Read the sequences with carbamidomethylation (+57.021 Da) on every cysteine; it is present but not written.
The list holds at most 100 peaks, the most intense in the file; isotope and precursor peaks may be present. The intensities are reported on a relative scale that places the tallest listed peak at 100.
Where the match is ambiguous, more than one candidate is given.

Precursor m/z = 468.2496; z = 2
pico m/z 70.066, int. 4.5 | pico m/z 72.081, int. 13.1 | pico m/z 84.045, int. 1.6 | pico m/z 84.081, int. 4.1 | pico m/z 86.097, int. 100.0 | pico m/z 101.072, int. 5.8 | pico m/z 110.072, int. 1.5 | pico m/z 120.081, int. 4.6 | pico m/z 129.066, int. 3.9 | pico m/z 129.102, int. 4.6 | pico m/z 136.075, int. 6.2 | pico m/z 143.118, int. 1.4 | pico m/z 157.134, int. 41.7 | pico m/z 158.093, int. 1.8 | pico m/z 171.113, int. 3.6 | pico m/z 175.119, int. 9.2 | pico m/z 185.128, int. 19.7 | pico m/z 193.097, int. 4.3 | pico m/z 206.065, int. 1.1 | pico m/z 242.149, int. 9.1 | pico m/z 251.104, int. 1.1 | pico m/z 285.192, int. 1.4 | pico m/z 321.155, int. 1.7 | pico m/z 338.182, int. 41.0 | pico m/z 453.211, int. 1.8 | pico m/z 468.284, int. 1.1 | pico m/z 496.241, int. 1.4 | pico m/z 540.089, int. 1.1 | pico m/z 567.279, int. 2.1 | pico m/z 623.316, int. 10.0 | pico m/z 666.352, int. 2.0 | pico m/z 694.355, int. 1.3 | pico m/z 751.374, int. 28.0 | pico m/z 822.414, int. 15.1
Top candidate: LAGAGLDYR - high
PTMs: none; Chemical formula: C41H66N12O13; Precursor mass error: -2.8 ppm; Bond coverage: 7 of 8; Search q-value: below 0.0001; Precursor neutral mass: 934.485 Da
Explained peaks: 175.119 is y1, 338.182 is y2, 453.211 is y3, 623.316 is y5, 694.355 is y6, 751.374 is y7, 822.414 is y8, 185.128 is b2, 242.149 is b3, 158.093 is y1-17, 321.155 is y2-17, 157.134 is a2, 101.072 is AG-28 internal, 129.066 is AG internal, 143.118 is GL-28 internal, 171.113 is GL internal, 86.097 is L/I immonium, 136.075 is Y immonium

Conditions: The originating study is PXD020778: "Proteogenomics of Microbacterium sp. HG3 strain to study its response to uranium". The sample originates from Microbacterium sp. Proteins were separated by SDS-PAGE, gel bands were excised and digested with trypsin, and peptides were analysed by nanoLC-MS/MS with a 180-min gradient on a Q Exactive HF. Recorded for this sample: strain: HG3. Proteins were digested with trypsin. The instrument used was Q Exactive HF.